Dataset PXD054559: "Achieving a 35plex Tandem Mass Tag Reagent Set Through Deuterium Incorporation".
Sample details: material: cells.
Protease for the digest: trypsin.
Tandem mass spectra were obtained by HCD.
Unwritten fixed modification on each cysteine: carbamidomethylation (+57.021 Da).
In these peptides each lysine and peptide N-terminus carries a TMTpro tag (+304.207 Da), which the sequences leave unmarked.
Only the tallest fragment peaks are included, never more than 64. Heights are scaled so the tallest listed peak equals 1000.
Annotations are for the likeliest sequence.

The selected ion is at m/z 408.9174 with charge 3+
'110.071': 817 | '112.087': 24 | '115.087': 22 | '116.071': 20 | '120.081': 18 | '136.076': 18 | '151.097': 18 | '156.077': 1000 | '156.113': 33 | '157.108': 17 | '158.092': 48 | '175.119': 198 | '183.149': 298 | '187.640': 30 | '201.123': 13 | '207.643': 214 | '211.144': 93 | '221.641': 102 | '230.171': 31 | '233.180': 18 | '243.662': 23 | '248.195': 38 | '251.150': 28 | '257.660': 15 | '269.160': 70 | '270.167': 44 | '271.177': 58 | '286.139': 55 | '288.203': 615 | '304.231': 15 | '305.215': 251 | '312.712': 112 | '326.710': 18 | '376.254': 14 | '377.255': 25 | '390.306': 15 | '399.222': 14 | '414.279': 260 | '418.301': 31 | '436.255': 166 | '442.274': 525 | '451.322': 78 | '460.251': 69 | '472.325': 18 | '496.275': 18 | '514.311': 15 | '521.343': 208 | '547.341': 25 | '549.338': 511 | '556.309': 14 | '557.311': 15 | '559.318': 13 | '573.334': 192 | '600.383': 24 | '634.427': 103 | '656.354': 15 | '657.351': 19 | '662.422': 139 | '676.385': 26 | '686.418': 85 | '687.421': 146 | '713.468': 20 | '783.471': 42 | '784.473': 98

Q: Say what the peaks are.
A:
175.12 → y1 +R
288.20 → y2 +L
460.25 → y4 +GD
573.33 → y5 +L
686.42 → y6 +L
783.47 → y7 +P
442.27 → b1 +H
221.64 → b1 2+
270.17 → b2 2+ +P
326.71 → b3 2+ +L
157.11 → y1-H2O
158.09 → y1-NH3
271.18 → y2-NH3
556.31 → y5-NH3
414.28 → a1
183.15 → PL-CO internal
211.14 → PL internal
286.14 → LGD internal
399.22 → LLGD internal
496.28 → PLLGD internal
110.07 → immonium H
112.09 → immonium R-NH3
305.22 → intact tag

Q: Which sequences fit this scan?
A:
- HPLLGDLR | 0.99

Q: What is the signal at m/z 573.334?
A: What appears at m/z 573.334 is y5, namely the last 5 residues (LGDLR), charge 1+.

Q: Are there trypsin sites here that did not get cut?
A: None were missed.

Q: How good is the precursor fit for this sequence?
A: theoretical_mz=408.9176; error=-0.6 ppm.